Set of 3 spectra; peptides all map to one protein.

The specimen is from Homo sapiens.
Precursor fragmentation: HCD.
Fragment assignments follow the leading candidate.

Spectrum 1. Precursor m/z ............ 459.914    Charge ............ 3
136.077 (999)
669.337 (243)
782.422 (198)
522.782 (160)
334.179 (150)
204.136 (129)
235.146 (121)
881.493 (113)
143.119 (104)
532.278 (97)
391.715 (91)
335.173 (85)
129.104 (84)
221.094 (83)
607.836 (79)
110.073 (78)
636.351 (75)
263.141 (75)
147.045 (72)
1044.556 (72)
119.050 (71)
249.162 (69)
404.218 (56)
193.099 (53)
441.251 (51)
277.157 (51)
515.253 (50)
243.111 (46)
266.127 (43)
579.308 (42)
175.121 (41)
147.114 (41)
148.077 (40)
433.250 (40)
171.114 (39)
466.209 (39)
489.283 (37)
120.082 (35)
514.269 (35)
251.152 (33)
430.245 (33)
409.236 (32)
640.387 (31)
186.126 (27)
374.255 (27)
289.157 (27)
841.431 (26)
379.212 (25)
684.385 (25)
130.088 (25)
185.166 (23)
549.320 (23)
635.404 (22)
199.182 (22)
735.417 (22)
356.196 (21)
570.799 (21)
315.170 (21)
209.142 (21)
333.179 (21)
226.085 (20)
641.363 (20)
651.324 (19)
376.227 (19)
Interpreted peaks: 147.114 (y1); 204.136 (y2); 333.179 (y3); 404.218 (y4); 532.278 (y5); 669.337 (y6); 335.173 (y6 2+); 782.422 (y7); 391.715 (y7 2+); 881.493 (y8); 441.251 (y8 2+); 1044.556 (y9); 522.782 (y9 2+); 607.836 (y11 2+); 221.094 (b2); 334.179 (b3); 129.104 (y1-H2O); 130.088 (y1-NH3); 186.126 (y2-H2O); 315.170 (y3-H2O); 514.269 (y5-H2O); 515.253 (y5-NH3); 651.324 (y6-H2O); 193.099 (a2); 143.119 (GI-CO internal); 171.114 (GI internal); 235.146 (YV-CO internal); 249.162 (IY-CO internal); 251.152 (IH internal); 263.141 (YV internal); 266.127 (HQ internal); 277.157 (IY internal); 376.227 (IYV internal); 379.212 (IHQ internal); 433.250 (GIYV internal); 466.209 (HQAE internal); 110.073 (imm H); 136.077 (imm Y)
Suggested sequence: YGIYVIHQAEGK
ID confidence: confident, 99%

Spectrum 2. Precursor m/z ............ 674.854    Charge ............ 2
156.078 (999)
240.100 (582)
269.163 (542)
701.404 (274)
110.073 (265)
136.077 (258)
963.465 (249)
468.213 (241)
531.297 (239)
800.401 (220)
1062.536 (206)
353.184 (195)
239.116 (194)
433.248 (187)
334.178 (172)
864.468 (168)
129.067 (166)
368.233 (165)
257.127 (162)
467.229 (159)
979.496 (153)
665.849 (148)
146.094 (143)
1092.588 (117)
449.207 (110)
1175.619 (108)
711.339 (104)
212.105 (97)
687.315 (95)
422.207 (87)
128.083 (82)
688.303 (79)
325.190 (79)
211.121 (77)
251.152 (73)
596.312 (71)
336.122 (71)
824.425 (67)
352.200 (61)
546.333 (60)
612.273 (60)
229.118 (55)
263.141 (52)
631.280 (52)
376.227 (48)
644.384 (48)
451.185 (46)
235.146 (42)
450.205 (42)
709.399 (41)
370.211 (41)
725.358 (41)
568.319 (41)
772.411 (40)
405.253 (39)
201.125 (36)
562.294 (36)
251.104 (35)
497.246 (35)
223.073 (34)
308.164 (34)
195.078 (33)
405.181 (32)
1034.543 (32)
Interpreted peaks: 156.078 (y1); 269.163 (y2); 368.233 (y3); 531.297 (y4); 644.384 (y5); 701.404 (y6); 864.468 (y7); 979.496 (y8); 1092.588 (y9); 257.127 (b2); 370.211 (b3); 251.152 (y2-H2O); 239.116 (b2-H2O); 240.100 (b2-NH3); 352.200 (b3-H2O); 353.184 (b3-NH3); 467.229 (b4-H2O); 468.213 (b4-NH3); 631.280 (b5-NH3); 687.315 (b6-H2O); 688.303 (b6-NH3); 800.401 (b7-H2O); 963.465 (b8-H2O); 1062.536 (b9-H2O); 1175.619 (b10-H2O); 665.849 (precursor-H2O 2+); 201.125 (LD-CO internal); 229.118 (LD internal); 235.146 (YV-CO internal); 263.141 (YV internal); 334.178 (YGI internal); 336.122 (DYG internal); 376.227 (IYV internal); 433.248 (GIYV internal); 449.207 (LDYG internal); 497.246 (YGIY internal); 110.073 (imm H); 136.077 (imm Y)
Suggested sequence: QQLDYGIYVIH
ID confidence: confident, 99%

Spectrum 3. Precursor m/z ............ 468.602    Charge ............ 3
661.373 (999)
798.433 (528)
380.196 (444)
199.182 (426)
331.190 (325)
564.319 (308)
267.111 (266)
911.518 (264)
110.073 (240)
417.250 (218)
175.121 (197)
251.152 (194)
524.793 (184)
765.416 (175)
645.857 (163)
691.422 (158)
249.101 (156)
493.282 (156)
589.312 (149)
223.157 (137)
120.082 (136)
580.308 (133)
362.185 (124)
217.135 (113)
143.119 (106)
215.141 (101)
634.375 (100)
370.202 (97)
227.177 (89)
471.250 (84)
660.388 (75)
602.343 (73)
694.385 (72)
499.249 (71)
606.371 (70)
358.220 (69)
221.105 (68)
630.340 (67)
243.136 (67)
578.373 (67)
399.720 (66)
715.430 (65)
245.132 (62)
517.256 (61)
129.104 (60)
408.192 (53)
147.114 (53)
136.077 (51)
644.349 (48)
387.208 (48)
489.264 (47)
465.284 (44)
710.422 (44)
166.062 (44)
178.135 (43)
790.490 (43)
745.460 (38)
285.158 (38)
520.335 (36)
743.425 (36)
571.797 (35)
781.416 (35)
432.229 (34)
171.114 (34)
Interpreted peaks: 175.121 (y1); 417.250 (y3); 564.319 (y4); 661.373 (y5); 331.190 (y5 2+); 798.433 (y6); 399.720 (y6 2+); 911.518 (y7); 524.793 (y8 2+); 589.312 (y9 2+); 645.857 (y10 2+); 227.177 (b2); 493.282 (b4); 606.371 (b5); 743.425 (b6); 644.349 (y5-NH3); 580.308 (y9-H2O 2+); 199.182 (a2); 465.284 (a4); 578.373 (a5); 715.430 (a6); 215.141 (LE-CO internal); 217.135 (PF-CO internal); 223.157 (HL-CO internal); 243.136 (LE internal); 245.132 (PF internal); 249.101 (EH-H2O internal); 251.152 (HL internal); 267.111 (EH internal); 362.185 (LEH-H2O internal); 380.196 (LEH internal); 517.256 (EHLH internal); 110.073 (imm H); 120.082 (imm F)
Suggested sequence: LLEHLHPFLQ[Deamidated]R
ID confidence: confident, 99%

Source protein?
Beta-1,4-galactosyltransferase 4 (B4GALT4, O60513).

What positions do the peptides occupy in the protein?
LLEHLHPFLQR (140-150), QQLDYGIYVIH (151-161), YGIYVIHQAEGK (155-166).

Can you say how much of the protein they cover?
Coverage = 27/344 residues = 8%.